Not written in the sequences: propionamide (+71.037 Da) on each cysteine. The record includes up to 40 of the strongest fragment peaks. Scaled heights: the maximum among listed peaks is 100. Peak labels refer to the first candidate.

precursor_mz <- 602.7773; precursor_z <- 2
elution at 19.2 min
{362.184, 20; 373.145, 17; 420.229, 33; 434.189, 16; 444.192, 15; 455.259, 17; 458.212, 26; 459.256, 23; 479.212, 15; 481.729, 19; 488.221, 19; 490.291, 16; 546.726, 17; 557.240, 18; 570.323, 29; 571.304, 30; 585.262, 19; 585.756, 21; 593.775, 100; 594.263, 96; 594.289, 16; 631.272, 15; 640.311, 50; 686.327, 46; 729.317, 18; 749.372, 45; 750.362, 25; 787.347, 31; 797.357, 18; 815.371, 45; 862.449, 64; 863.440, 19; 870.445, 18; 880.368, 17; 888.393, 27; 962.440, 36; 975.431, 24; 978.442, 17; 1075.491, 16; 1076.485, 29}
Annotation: 458.21 (y3), 571.30 (y4), 686.33 (y5), 815.37 (y6), 962.44 (y7), 481.73 (y7²⁺), 1076.49 (y8), 797.36 (y6-H2O), 373.15 (b3-NH3), 729.32 (b6-H2O), 434.19 (b7-NH3²⁺), 362.18 (a3), 593.78 (precursor-H2O²⁺), 594.26 (precursor-NH3²⁺)
First choice: QNFEDLHCK (confidence 99%)
Mods: only the fixed ones | Mass error: +4.8 ppm | Explained intensity: 45% | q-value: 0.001 | Source protein: Rab GTPase-activating protein 1 (RABGAP1, Q9Y3P9) | Protein's organism: Homo sapiens | Observed mass: 1203.540 Da
Further peaks fit a co-eluting peptide: DNSTM[Oxidation]GYMAAK (2+, m/z 602.75): 420.23 (y4), 640.31 (y6), 787.35 (y7), 888.39 (y8), 975.43 (y9)

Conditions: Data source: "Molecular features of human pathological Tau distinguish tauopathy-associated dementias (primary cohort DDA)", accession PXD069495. The origin of the sample is Homo sapiens. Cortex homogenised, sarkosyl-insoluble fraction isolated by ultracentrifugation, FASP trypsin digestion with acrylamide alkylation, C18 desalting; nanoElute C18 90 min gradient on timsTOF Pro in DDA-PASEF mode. Sample conditions: material: cerebral cortex; clinical group: chronic traumatic encephalopathy; extract: sarkosyl-insoluble fraction. The protease used was trypsin. The mass spectrometer was timsTOF Pro.